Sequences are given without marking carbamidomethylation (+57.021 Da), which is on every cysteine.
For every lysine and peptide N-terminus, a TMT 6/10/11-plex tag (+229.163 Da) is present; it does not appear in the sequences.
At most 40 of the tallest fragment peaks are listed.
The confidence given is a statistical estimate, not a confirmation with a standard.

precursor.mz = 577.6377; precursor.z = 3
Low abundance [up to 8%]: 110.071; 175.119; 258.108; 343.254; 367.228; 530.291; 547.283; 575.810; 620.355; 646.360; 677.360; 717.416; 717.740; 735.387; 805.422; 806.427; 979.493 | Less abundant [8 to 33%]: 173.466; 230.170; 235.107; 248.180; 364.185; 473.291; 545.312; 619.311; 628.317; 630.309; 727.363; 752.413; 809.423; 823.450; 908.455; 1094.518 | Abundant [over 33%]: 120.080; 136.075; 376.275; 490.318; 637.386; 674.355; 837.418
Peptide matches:
  ISDEYAADFNK: 99%
Modifications: only the fixed ones
Formula: C72[13C]8H121N15[15N]2O25
Mass error: -0.9 ppm
Backbone bonds with an ion: 9 of 10
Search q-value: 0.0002
From protein: Mitochondrial heat shock protein 60-like protein (CTHT_0006080, G0RYB3)
Residues: 497-507
Neutral mass: 1729.891 Da
Residues whose order the peaks leave open: S2-D3
Peak annotations: 120.080 [imm F], 136.075 [imm Y], 230.170 [intact tag], 235.107 [internal YA], 258.108 [internal AAD], 343.254 [b1], 376.275 [y1], 473.291 [y2-NH3], 490.318 [y2], 545.312 [b3], 620.355 [y3-NH3], 637.386 [y3], 646.360 [a4], 674.355 [b4], 735.387 [y4-NH3], 752.413 [y4], 806.427 [y5-NH3], 809.423 [a5], 823.450 [y5], 837.418 [b5], 908.455 [b6], 979.493 [b7], 1094.518 [b8]

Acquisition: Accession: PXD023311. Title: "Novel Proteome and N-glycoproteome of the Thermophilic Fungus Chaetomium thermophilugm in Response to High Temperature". Organism: Thermochaetoides thermophila. Sample details: strain: CGMCC 3.17990; material: mycelium; medium: CCM medium; time: 3 days growth; temperature: 30, 50 and 55 °C mixed in one TMT set; fraction: 3. Digested with trypsin. Instrument: Q Exactive Plus, HCD.